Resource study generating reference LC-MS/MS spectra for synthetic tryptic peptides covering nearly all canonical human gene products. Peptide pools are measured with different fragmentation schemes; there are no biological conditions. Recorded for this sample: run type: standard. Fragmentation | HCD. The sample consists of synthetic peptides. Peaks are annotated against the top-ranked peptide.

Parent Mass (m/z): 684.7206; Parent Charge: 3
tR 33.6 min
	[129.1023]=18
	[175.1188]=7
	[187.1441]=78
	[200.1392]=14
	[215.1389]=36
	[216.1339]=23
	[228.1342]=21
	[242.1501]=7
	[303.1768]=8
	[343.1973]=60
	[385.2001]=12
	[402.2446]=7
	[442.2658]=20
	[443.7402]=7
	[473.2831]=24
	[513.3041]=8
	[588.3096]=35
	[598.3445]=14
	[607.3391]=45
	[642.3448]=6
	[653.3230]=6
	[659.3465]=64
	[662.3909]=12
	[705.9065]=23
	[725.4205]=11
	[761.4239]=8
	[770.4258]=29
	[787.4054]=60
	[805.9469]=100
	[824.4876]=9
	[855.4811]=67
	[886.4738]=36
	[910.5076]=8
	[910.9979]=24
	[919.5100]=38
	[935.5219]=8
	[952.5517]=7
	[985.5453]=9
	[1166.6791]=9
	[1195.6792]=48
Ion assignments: 175.1188 is y1; 187.1441 is a2; 200.1392 is int. QV-CO; 215.1389 is b2; 216.1339 is int. SK; 228.1342 is int. QV; 242.1501 is int. LQ; 303.1768 is y2; 343.1973 is b3; 385.2001 is y7-H2O^2+; 402.2446 is y3; 442.2658 is b4; 443.7402 is y8^2+; 473.2831 is y4; 513.3041 is b5; 588.3096 is y5; 598.3445 is y11^2+; 642.3448 is b6; 659.3465 is y6; 662.3909 is y12^2+; 705.9065 is y13^2+; 761.4239 is y14-H2O^2+; 770.4258 is y14^2+; 787.4054 is y7; 805.9469 is y15^2+; 855.4811 is y16^2+; 886.4738 is y8; 910.5076 is y17-H2O^2+; 910.9979 is y17-NH3^2+; 919.5100 is y17^2+; 985.5453 is y9; 1166.6791 is b11; 1195.6792 is y11
Ranked matches:
1) TLQVAESKPLVVQADAVQR (confident)
Mass error: +1.2 ppm
Intensity explained: 90%
Bond coverage: 16 of 18
Observed mass: 2051.140 Da